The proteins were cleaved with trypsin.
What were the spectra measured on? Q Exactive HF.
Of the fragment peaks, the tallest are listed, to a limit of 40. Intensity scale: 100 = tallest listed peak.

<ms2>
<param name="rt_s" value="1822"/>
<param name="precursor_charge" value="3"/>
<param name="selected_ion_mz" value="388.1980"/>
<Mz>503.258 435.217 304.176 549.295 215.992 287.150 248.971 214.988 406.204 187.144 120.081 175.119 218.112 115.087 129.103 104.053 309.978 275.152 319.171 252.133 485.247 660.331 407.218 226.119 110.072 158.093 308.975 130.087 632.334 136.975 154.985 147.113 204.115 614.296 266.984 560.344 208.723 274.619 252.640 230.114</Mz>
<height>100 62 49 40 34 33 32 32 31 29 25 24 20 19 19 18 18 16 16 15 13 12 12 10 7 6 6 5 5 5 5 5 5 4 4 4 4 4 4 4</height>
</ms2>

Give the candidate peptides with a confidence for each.
1) FRMPQPSSGR (confidence 99%)

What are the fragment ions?
175.119 [y(1)] | 319.171 [y(3)] | 406.204 [y(4)] | 503.258 [y(5)] | 252.133 [y(5)^2] | 304.176 [b(2)] | 435.217 [b(3)] | 218.112 [b(3)^2] | 660.331 [b(5)] | 158.093 [y(1)-NH3] | 485.247 [y(5)-H2O] | 614.296 [y(6)-NH3] | 287.150 [b(2)-NH3] | 407.218 [a(3)] | 632.334 [a(5)] | 226.119 [internal PQ] | 104.053 [imm(M)] | 120.081 [imm(F)]

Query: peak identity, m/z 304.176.
For m/z 304.176, the assignment is b(2): the first 2 residues (FR), charge 1+.

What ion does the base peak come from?
You are looking at y(5) at m/z 503.258, which corresponds to the last 5 residues (PSSGR), charge 1+.

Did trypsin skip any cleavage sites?
1 found, after R2.